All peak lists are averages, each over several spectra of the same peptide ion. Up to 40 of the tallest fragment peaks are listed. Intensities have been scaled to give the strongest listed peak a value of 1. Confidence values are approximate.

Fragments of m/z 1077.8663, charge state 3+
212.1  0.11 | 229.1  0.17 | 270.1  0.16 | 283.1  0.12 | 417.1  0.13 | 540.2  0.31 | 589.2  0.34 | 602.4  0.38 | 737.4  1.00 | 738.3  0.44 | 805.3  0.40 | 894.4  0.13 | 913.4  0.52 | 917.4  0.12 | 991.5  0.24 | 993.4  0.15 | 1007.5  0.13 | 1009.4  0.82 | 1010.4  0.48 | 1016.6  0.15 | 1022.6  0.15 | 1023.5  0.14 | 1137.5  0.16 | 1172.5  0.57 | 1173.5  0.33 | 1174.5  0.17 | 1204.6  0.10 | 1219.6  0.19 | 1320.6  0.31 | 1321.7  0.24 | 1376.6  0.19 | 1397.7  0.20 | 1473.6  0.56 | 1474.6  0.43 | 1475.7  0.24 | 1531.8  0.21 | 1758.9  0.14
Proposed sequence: LDPLGLEERPVPDVLDPGFYGFSEADLDR
Chance of being right: 90%
Also possible: none
Chemical formula: C146H219N35O48; Calculated monoisotopic mass: 3230.5772 Da
Peaks accounted for: b2 (229.1); y5 (589.2); y13^2 (737.4); y7 (805.3); y9-H2O (991.5); y9 (1009.4); y9 13C (1010.4); y10 (1172.5); y10 13C (1173.5); b11 (1219.6); y12 (1376.6); y13 (1473.6); y13 13C (1474.6); b16 (1758.9)

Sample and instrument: Sample: Zea mays. How were the ions fragmented? By HCD. The fragment scans are low resolution (about ±0.5 m/z).